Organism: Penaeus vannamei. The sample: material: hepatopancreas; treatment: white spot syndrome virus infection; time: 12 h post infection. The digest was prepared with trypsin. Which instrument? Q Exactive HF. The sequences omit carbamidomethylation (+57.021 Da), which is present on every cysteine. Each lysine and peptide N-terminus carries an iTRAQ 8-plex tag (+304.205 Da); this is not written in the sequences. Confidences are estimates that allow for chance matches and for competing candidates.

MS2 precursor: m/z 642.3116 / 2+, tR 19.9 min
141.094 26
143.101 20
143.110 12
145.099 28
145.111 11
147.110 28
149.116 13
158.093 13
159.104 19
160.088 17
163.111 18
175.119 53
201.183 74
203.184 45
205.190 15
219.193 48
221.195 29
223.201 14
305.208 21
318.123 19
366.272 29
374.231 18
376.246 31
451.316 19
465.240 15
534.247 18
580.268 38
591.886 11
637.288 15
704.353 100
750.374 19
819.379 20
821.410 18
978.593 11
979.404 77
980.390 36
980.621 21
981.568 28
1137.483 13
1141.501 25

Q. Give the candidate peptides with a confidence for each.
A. {"CDGLAQCR": "99%"}

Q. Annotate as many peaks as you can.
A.
y1-NH3	158.093
y1	175.119
y2-NH3	318.123
b1	465.240
y4	534.247
b2	580.268
b3	637.288
y6	704.353
b4	750.374
y7	819.379
b5	821.410

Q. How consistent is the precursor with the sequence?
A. That is an error of +1.7 ppm, since the calculated m/z is 642.3105.

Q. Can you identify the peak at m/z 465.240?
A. Ion: b1. m/z: 465.240. Corresponds to the first residue (C), charge 1+.